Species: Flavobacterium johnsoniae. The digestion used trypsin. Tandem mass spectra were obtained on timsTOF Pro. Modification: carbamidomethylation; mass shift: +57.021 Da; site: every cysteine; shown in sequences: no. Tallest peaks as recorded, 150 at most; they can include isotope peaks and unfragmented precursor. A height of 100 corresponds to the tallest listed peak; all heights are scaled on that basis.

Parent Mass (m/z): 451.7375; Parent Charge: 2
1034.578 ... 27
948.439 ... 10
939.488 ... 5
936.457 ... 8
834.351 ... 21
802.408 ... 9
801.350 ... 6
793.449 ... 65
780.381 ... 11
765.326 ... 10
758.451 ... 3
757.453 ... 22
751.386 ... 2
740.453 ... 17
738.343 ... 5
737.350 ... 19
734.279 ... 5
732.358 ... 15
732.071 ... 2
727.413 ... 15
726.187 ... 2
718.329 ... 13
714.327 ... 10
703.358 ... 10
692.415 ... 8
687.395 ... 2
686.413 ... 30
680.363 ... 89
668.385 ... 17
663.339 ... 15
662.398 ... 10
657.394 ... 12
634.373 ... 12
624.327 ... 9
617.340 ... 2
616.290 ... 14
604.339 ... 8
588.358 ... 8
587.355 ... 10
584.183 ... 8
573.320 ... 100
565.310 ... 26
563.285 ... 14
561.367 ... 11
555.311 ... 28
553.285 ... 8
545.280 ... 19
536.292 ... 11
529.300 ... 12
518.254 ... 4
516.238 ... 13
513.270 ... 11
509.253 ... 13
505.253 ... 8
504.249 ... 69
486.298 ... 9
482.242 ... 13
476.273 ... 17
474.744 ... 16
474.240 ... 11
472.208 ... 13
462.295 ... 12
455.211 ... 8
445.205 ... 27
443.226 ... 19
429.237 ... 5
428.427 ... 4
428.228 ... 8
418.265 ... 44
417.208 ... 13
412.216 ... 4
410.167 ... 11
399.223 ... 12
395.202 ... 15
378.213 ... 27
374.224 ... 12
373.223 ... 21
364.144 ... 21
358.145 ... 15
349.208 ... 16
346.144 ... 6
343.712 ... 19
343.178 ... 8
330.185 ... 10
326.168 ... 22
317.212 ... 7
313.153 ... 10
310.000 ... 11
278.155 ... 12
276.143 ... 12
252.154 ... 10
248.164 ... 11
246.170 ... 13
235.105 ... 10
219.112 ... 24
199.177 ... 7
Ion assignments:
ion	m/z
y4	504.249
p-NH3++	443.226
y6	732.358
b4	399.223
y2	278.155
y4 isotope	505.253
b7-H2O	738.343
y5	617.340
Peptide: GLDIPEMK
Confidence: fairly confident
PTMs: none
Calculated monoisotopic mass: 901.4579 Da
Species: Flavobacterium johnsoniae
Order not fixed by the main ion series: G1-L2, P5-E6, M7-K8